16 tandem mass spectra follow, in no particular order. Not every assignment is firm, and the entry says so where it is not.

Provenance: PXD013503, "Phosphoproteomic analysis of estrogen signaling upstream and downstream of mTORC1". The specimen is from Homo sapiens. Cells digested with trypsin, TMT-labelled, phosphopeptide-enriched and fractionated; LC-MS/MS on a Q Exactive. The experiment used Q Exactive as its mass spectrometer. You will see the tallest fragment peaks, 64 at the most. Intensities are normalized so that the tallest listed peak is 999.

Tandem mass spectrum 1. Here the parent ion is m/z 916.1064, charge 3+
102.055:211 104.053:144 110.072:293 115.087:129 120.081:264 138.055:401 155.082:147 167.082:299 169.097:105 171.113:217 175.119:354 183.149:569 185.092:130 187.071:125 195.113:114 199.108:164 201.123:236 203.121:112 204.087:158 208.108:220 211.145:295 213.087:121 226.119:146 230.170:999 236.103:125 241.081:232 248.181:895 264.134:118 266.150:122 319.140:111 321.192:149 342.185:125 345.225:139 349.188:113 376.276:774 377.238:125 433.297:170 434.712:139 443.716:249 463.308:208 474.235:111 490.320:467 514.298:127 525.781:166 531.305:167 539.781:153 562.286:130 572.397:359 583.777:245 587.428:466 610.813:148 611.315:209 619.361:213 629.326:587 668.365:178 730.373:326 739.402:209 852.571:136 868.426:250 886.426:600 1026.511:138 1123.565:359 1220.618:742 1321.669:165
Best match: not identified

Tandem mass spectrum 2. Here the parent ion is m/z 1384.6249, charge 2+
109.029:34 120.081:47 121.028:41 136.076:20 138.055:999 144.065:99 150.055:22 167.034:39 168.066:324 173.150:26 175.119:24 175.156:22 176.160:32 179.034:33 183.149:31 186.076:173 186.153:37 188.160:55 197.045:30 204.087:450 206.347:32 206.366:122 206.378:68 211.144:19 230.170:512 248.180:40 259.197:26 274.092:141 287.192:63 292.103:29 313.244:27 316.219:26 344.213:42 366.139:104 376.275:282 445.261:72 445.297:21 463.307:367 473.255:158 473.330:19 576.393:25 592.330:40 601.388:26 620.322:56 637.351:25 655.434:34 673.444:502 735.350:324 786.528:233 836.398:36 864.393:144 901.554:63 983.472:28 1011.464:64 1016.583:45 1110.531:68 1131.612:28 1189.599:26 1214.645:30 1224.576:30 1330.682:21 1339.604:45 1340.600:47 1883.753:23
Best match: (+229.16)-GGEFDEFVNDDT(+79.97)DDDLPISK(+229.16) via the M+2 peak (99%)
Interpreted peaks: 120.081 = imm. F, 183.149 = LP-CO internal, 211.144 = LP internal, 230.170 = tag ion, 259.197 = a1, 287.192 = b1, 316.219 = a2, 344.213 = b2, 376.275 = y1, 445.261 = a3, 445.297 = y2-H2O, 463.307 = y2, 473.255 = b3, 576.393 = y3, 592.330 = a4, 620.322 = b4, 655.434 = y4-H2O, 673.444 = y4, 735.350 = b5, 786.528 = y5, 836.398 = a6, 864.393 = b6, 901.554 = y6, 983.472 = a7, 1011.464 = b7, 1016.583 = y7, 1110.531 = b8, 1131.612 = y8, 1214.645 = y9-H3PO4, 1224.576 = b9, 1339.604 = b10, 1340.600 = b10 isotope

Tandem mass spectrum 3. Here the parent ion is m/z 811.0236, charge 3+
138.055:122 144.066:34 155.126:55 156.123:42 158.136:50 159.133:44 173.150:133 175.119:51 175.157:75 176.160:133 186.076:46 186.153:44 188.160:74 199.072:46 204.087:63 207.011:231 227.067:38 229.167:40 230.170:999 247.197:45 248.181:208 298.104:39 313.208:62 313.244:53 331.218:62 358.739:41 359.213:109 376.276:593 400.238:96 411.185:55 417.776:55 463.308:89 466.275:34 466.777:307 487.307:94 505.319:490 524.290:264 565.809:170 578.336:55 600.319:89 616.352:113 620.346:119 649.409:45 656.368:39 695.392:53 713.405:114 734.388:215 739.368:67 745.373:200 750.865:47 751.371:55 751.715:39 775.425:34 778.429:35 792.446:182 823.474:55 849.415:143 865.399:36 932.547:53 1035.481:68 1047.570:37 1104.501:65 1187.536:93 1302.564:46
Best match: (+229.16)-EK(+229.16)TDDT(+79.97)S(+79.97)GEDNDEK(+229.16) via the M+1 peak (99%)
Interpreted peaks: 230.170 = tag ion, 331.218 = a1, 358.739 = b2^2+, 359.213 = b1, 376.276 = y1, 466.777 = b4^2+, 487.307 = y2-H2O, 505.319 = y2, 524.290 = b5^2+, 565.809 = b6-H3PO4^2+, 620.346 = y3, 734.388 = y4, 849.415 = y5, 932.547 = b4, 1035.481 = y7, 1047.570 = b5, 1104.501 = y8-H3PO4

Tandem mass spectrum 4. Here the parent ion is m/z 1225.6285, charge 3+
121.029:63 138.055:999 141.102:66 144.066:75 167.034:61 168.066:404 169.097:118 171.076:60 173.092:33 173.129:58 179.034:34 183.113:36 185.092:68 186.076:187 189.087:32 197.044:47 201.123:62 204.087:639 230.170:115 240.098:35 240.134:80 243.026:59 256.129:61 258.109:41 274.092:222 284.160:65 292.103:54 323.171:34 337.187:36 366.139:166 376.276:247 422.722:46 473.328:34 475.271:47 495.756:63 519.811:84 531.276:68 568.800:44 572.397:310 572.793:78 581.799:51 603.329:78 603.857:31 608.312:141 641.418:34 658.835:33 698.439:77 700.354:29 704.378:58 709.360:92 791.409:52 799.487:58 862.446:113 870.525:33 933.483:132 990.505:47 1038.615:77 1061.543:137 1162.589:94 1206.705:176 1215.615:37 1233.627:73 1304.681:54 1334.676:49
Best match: unidentified

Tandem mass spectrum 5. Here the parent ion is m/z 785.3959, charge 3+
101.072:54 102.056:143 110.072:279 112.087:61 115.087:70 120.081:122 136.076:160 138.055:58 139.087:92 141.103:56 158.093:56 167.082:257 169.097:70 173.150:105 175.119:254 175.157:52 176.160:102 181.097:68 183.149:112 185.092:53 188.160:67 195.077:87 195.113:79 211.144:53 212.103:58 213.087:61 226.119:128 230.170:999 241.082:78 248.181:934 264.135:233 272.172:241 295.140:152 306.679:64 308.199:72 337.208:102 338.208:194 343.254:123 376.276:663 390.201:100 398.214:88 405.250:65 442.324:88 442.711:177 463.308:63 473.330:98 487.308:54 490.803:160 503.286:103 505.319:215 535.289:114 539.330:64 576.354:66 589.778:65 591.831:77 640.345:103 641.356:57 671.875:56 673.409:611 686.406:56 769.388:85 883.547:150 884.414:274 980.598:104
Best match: (+229.16)-C(+57.02)LHEDPQS(+79.97)PPPLPAEK(+229.16) via the M+1 peak (99%)
Interpreted peaks: 101.072 = imm. Q, 102.056 = imm. E, 110.072 = imm. H, 230.170 = tag ion, 308.199 = PPL internal, 337.208 = y4^2+, 376.276 = y1, 390.201 = b1, 405.250 = PPPL internal, 442.711 = b5^2+, 487.308 = y2-H2O, 490.803 = y7^2+, 503.286 = b2, 505.319 = y2, 539.330 = y8^2+, 576.354 = y3, 589.778 = b8-H3PO4^2+, 640.345 = b3, 641.356 = b3 isotope, 673.409 = y4, 769.388 = b4, 883.547 = y6, 884.414 = b5, 980.598 = y7

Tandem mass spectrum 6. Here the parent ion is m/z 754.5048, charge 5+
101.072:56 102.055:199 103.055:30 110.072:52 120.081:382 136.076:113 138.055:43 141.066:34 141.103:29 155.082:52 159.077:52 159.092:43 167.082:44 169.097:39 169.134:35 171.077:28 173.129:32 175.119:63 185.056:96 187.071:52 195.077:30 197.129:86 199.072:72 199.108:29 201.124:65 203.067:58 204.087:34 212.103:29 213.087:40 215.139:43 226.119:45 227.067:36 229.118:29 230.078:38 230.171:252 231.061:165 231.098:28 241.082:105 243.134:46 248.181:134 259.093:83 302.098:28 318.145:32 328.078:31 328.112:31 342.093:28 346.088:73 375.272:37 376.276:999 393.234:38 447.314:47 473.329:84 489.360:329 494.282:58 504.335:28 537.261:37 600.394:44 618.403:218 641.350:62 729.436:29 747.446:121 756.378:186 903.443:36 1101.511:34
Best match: no peptide assigned

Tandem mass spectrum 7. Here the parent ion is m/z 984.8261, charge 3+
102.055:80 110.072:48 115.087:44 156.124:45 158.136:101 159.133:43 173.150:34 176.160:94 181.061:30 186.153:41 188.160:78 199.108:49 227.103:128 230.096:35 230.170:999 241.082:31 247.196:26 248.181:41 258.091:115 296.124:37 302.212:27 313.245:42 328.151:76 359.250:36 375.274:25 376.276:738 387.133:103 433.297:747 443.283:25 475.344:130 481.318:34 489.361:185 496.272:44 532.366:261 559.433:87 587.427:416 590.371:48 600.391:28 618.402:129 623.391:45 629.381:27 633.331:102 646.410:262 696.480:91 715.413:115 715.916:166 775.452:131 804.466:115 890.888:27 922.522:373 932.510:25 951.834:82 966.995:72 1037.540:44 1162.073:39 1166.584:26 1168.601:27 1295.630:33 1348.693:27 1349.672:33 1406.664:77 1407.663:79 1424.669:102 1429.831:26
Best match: (+229.16)-K(+229.16)PYRIES(+79.97)DEEEDFENVGK(+229.16) via the M+1 peak (99%)
Interpreted peaks: 102.055 = imm. E, 230.170 = tag ion, 359.250 = y1-NH3, 376.276 = y1, 433.297 = y2, 532.366 = y3, 559.433 = a1, 587.427 = b1, 623.391 = b6^2+, 629.381 = y4-NH3, 646.410 = y4, 715.413 = b8-H3PO4^2+, 715.916 = b8-H3PO4^2+ isotope, 775.452 = y5, 922.522 = y6, 951.834 = parent-H3PO4^3+, 1037.540 = y7, 1166.584 = y8, 1295.630 = y9, 1406.664 = y10-H2O, 1407.663 = y10-NH3, 1424.669 = y10, 1429.831 = b8-H3PO4

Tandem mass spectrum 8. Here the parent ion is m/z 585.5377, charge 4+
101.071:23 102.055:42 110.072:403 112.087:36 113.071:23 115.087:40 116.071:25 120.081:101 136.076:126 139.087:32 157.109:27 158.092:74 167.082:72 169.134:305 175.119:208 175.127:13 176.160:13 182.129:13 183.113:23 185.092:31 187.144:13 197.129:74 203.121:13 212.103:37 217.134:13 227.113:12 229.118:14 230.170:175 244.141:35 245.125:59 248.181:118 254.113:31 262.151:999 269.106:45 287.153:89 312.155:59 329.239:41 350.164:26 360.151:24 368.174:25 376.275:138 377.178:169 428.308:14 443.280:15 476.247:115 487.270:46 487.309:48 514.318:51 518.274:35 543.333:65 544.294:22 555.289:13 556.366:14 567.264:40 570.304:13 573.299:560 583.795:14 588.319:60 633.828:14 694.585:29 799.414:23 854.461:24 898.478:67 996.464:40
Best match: no confident match

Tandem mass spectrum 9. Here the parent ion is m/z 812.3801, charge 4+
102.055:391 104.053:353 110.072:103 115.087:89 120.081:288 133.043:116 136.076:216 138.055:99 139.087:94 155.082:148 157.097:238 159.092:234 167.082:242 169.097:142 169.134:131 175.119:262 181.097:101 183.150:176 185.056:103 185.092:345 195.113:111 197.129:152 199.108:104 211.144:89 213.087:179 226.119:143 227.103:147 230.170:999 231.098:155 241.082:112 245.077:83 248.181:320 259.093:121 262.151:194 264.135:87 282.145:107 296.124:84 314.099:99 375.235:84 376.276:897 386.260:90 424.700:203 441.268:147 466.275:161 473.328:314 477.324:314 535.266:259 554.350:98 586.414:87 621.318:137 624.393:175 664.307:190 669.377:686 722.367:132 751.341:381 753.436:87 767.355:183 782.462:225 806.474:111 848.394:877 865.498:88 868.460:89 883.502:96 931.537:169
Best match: (+229.16)-PNLDITEEIK(+229.16)EDS(+79.97)DEMPSEC(+57.02)ISR via the M+1 peak (95%)
Interpreted peaks: 102.055 = imm. E, 104.053 = imm. M, 133.043 = imm. C(cam), 175.119 = y1, 230.170 = tag ion, 262.151 = y2, 375.235 = y3, 424.700 = y7^2+, 441.268 = b2, 535.266 = y4, 554.350 = b3, 664.307 = y5, 669.377 = b4, 751.341 = y6, 782.462 = b5, 806.474 = b10^2+, 848.394 = y7, 865.498 = b6-H2O, 883.502 = b6

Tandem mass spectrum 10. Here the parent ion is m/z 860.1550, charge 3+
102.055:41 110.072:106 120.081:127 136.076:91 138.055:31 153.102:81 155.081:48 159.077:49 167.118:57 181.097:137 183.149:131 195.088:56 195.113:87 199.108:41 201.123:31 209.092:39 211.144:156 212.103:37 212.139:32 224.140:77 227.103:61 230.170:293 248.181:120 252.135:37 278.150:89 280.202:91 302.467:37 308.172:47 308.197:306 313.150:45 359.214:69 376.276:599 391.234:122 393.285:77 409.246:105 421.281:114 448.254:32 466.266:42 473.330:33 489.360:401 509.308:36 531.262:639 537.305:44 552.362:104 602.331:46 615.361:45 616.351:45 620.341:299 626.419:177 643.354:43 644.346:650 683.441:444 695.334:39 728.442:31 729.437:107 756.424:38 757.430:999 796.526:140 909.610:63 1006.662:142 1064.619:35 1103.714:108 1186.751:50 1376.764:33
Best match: not identified

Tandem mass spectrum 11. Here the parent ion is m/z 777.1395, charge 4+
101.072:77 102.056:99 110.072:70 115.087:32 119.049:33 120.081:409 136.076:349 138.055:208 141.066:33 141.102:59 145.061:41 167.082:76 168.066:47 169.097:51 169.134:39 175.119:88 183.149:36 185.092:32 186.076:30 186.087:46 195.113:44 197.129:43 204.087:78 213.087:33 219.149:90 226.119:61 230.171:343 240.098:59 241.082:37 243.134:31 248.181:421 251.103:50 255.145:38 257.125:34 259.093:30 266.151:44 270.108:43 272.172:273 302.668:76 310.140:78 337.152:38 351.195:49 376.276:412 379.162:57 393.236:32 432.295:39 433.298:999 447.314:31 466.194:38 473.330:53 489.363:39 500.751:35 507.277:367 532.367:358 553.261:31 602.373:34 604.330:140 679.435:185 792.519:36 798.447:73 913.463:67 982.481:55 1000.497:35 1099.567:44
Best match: no peptide assigned

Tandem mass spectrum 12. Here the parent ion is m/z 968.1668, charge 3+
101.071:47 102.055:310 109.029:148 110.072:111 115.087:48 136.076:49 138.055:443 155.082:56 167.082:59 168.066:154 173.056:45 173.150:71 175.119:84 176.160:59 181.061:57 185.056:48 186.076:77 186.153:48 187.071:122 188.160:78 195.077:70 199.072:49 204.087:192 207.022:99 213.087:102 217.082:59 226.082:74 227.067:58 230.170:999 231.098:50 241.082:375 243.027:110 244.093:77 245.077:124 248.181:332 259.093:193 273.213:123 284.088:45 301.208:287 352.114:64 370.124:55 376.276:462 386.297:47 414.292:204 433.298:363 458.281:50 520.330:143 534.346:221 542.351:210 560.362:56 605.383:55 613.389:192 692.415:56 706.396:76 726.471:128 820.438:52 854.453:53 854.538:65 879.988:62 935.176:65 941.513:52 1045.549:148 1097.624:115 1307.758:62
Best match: (+229.16)-ALQALQNEPIPERS(+79.97)PQNGESGK(+229.16) via the M+1 peak (99%)
Interpreted peaks: 101.071 = imm. Q, 102.055 = imm. E, 230.170 = tag ion, 273.213 = a1, 301.208 = b1, 376.276 = y1, 386.297 = a2, 414.292 = b2, 433.298 = y2, 520.330 = y3, 542.351 = b3, 613.389 = b4, 706.396 = y5, 726.471 = b5, 820.438 = y6, 854.538 = b6, 879.988 = b14-H3PO4^2+, 935.176 = parent-H3PO4^3+, 1045.549 = y8, 1097.624 = b8, 1307.758 = b10

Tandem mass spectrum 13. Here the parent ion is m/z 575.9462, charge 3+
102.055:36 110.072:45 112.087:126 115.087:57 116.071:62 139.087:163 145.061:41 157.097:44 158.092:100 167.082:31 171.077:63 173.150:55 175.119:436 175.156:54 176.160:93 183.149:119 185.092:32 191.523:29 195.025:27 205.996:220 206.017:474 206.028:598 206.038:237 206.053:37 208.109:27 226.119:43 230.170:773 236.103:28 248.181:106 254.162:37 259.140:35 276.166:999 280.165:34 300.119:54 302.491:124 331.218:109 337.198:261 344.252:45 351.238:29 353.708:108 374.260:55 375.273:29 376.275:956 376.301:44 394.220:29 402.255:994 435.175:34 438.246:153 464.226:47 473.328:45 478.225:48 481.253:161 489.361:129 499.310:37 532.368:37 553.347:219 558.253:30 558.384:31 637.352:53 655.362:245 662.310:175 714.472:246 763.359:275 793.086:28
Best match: (+229.16)-TAPSS(+79.97)PLTSPSDTR (75%); else (+229.16)-TAPS(+79.97)SPLTSPSDTR (20%)
Interpreted peaks, taking the likeliest candidate: 112.087 = imm. R-NH3, 158.092 = y1-NH3, 175.119 = y1, 230.170 = tag ion, 259.140 = y2-NH3, 276.166 = y2, 300.119 = PSD internal, 331.218 = b1, 374.260 = a2, 402.255 = b2, 478.225 = y4, 499.310 = b3, 558.253 = y5-NH3, 655.362 = b5-H3PO4, 662.310 = y6, 763.359 = y7

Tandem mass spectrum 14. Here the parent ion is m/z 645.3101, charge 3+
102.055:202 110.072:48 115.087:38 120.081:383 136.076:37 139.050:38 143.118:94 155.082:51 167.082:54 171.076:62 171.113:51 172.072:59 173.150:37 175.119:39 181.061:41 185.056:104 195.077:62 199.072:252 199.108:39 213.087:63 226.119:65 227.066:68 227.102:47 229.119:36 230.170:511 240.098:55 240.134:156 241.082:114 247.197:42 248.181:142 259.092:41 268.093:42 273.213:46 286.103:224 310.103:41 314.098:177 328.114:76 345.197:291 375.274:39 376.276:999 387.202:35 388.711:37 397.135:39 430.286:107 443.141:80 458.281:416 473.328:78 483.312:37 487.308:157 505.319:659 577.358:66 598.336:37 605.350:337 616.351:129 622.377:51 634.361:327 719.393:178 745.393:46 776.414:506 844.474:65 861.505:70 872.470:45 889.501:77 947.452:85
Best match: (+229.16)-DLFNGLDS(+79.97)EEEK(+229.16) (99%)
Interpreted peaks: 102.055 = imm. E, 120.081 = imm. F, 143.118 = GL-CO internal, 171.113 = GL internal, 172.072 = NG internal, 229.119 = LD internal, 230.170 = tag ion, 241.082 = EE-H2O internal, 259.092 = EE internal, 345.197 = b1, 376.276 = y1, 430.286 = a2, 458.281 = b2, 487.308 = y2-H2O, 505.319 = y2, 577.358 = a3, 605.350 = b3, 616.351 = y3-H2O, 634.361 = y3, 719.393 = b4, 745.393 = y4-H2O, 776.414 = b5, 861.505 = a6, 872.470 = b6-NH3, 889.501 = b6, 947.452 = y6-H3PO4

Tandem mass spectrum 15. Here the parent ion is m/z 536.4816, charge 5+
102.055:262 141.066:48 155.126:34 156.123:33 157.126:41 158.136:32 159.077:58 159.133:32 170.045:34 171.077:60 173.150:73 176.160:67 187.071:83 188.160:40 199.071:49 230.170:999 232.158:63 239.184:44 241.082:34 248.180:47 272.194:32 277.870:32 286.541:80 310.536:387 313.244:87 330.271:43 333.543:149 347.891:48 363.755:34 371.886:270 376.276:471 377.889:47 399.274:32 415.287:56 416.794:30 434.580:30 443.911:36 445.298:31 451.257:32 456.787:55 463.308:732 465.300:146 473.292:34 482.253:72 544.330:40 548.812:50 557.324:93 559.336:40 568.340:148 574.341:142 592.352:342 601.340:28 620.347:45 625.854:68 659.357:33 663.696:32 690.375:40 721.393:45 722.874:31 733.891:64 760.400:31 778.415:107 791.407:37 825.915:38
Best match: (+229.16)-RK(+229.16)ADS(+79.97)DSEDK(+229.16)GEESK(+229.16) via the M+1 peak (98%)
Interpreted peaks: 102.055 = imm. E, 159.077 = AD-CO internal, 187.071 = AD internal, 230.170 = tag ion, 232.158 = y2^2+, 272.194 = b3^3+, 310.536 = b4^3+, 363.755 = b2-NH3^2+, 376.276 = y1, 399.274 = b3-NH3^2+, 415.287 = K(+229.16)G internal, 445.298 = y2-H2O, 456.787 = b4-NH3^2+, 463.308 = y2, 465.300 = b4^2+, 473.292 = DK(+229.16) internal, 544.330 = K(+229.16)AD internal, 557.324 = b6-H3PO4^2+, 559.336 = y6-H2O^2+, 568.340 = y6^2+, 574.341 = y3-H2O, 592.352 = y3, 625.854 = y7^2+, 659.357 = EDK(+229.16)G internal, 690.375 = y8^2+, 721.393 = y4, 722.874 = b9-H3PO4^2+, 733.891 = y9^2+, 760.400 = y5-H2O, 778.415 = y5, 791.407 = y10^2+, 825.915 = y11-H3PO4^2+

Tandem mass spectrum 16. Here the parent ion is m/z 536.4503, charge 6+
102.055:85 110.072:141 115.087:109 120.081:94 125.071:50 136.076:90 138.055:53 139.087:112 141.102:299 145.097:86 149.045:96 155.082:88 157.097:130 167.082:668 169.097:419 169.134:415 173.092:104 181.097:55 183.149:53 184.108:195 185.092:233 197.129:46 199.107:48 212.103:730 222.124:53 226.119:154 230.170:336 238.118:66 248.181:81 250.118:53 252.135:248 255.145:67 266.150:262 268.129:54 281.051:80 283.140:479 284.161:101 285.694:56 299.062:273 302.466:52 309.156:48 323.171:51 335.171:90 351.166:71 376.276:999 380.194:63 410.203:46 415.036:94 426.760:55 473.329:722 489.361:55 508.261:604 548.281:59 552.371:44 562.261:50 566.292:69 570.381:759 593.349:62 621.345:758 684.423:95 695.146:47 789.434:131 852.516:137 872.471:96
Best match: none found